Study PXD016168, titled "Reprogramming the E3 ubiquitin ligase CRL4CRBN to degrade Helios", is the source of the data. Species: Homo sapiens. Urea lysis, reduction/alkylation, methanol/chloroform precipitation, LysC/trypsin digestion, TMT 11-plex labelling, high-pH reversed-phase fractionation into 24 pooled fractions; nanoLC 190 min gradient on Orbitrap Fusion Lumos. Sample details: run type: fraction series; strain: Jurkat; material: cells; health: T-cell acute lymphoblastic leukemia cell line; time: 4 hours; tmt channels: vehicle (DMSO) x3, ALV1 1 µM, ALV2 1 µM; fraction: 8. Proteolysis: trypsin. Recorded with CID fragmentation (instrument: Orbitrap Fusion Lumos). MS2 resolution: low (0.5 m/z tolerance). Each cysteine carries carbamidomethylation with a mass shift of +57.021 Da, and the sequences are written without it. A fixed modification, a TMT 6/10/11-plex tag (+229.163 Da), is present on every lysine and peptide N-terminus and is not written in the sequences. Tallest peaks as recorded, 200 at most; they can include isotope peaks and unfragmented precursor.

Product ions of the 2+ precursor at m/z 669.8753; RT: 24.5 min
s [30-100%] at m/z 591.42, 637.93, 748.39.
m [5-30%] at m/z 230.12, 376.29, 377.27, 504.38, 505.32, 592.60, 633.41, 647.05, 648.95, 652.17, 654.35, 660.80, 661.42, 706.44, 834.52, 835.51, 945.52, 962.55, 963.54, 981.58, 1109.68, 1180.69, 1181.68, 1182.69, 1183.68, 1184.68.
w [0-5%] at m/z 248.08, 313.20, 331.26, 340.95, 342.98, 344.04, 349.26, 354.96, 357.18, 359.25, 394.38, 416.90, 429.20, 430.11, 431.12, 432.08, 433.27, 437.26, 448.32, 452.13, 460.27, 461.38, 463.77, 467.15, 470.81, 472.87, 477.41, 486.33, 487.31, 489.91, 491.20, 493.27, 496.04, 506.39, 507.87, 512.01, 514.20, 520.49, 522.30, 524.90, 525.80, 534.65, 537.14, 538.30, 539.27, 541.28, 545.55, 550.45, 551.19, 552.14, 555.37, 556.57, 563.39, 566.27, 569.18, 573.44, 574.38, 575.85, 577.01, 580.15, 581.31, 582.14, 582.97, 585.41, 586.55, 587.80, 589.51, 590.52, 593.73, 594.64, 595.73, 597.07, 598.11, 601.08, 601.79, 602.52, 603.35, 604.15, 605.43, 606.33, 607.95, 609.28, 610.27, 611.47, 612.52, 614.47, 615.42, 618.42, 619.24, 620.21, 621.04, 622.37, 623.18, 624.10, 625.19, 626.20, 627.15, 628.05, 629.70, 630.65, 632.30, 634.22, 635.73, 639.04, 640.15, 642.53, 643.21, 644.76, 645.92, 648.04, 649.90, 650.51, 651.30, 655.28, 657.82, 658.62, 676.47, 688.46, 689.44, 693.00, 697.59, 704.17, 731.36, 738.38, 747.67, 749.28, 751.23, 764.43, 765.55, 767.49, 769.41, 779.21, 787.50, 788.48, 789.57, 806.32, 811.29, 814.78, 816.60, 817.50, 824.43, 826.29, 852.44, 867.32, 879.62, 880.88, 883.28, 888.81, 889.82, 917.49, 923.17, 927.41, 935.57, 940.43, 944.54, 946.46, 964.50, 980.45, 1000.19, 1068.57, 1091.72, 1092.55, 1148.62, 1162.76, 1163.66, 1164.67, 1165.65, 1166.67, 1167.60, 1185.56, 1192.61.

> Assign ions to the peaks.
376.29 → y1
504.38 → y2
591.42 → y3
706.44 → y4
834.52 → y5
962.55 → y6
377.27 → b1
505.32 → b2
633.41 → b3
748.39 → b4
963.54 → b6
944.54 → y6-H2O
349.26 → a1
477.41 → a2
605.43 → a3
935.57 → a6
660.80 → precursor-H2O++
506.39 → b2 13C
592.60 → y3 13C
634.22 → b3 13C
749.28 → b4 13C
964.50 → b6 13C

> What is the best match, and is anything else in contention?
FQQDSQK, 99%

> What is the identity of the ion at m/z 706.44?
The ion y4 accounts for m/z 706.44: the last 4 residues (DSQK), charge 1+.

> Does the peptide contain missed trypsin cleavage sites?
None.

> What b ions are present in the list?
b1, b2, b3, b4 and b6.